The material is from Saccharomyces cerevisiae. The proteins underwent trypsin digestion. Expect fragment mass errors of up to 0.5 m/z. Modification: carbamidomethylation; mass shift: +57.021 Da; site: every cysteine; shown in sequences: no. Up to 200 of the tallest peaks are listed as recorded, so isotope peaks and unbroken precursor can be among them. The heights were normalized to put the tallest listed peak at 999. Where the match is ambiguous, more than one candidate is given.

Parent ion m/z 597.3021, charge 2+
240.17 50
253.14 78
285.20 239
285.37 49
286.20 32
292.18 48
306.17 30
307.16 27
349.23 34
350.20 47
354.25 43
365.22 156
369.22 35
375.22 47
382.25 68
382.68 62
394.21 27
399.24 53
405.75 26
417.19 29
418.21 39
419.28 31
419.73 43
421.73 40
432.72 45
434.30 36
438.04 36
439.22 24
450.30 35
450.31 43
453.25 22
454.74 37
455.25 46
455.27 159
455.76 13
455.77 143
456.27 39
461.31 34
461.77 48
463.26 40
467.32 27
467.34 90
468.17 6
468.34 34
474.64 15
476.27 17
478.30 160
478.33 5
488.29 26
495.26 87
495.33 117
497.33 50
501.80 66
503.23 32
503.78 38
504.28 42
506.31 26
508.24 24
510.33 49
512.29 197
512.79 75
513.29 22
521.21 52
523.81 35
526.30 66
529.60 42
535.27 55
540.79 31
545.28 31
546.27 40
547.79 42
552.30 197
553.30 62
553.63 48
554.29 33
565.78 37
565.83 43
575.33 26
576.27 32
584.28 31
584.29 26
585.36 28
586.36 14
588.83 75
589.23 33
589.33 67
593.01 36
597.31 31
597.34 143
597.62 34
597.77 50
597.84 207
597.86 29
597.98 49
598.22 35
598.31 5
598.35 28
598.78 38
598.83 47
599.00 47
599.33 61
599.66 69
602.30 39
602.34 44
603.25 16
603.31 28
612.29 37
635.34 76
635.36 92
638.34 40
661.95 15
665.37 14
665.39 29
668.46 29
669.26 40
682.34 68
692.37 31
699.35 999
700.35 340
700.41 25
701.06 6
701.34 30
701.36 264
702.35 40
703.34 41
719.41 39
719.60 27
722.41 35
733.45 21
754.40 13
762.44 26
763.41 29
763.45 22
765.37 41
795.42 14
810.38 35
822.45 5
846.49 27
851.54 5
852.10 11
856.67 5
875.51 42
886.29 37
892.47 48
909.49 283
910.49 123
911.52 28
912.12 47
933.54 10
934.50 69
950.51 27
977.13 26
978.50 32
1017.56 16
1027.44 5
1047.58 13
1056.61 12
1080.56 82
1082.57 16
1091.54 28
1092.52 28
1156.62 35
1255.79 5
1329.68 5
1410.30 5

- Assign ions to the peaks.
  285.20  b(3)+
354.25  a(4)+
365.22  b(4)-NH3+
382.25  b(4)+
455.27  y(8)++
467.34  a(5)+ or b(9)++
478.30  b(5)-NH3+
495.33  b(5)+
512.29  y(9)++
545.28  y(4)+
575.33  b(6)-NH3+
584.28  y(5)-H2O+
602.34  y(5)+
603.25  y(5)+ isotope
699.35  y(6)+
700.35  y(6)+ isotope
909.49  y(8)+
910.49  y(8)+ isotope
933.54  b(9)+
1080.56  y(10)+

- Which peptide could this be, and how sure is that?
    IGNPLPGM[Oxidation]HIE (almost certain)

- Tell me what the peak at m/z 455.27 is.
  At m/z 455.27 the ion is y(8)++, which denotes the last 8 residues (PLPGMHIE), charge 2+.

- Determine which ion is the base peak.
  m/z 699.35 is identified as y(6)+, representing the last 6 residues (PGMHIE), charge 1+.